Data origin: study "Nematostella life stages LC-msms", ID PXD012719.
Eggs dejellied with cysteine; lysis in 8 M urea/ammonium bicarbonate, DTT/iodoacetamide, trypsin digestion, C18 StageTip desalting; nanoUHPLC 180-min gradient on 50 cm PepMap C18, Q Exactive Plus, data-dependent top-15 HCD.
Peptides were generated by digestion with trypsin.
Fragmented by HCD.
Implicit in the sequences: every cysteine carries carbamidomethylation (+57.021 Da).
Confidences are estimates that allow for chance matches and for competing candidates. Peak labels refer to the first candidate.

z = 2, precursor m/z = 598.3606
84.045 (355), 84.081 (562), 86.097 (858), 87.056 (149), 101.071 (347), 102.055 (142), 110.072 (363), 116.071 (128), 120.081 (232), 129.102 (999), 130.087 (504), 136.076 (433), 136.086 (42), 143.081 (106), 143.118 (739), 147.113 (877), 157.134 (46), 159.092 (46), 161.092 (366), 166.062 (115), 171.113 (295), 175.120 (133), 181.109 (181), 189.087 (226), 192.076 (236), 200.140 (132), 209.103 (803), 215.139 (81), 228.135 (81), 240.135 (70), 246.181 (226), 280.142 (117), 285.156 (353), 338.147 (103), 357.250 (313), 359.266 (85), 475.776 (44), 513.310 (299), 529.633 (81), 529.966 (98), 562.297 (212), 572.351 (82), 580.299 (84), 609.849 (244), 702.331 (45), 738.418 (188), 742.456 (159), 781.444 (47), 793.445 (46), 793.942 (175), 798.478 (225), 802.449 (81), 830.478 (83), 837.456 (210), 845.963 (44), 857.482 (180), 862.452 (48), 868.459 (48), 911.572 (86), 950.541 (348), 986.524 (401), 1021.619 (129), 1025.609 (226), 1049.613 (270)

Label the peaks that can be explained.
{"y1 +K": 147.113, "y2 +V": 246.181, "y3 +L": 359.266, "y7": 798.478, "y8 +L": 911.572, "y9 +N": 1025.609, "y9^2+": 513.310, "b2 +GI": 171.113, "b3 +N": 285.156, "b8": 837.456, "b9 +L": 950.541, "b9^2+": 475.776, "b10 +V": 1049.613, "y1-H2O": 129.102, "y1-NH3": 130.087, "a2": 143.118, "a10": 1021.619, "immonium E-H2O": 84.045, "immonium K-NH3": 84.081, "immonium L/I": 86.097, "immonium N": 87.056, "immonium E": 102.055}

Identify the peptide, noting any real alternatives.
GINLGRPELVK - 0.99

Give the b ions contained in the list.
b2, b3, b8, b9 and b10.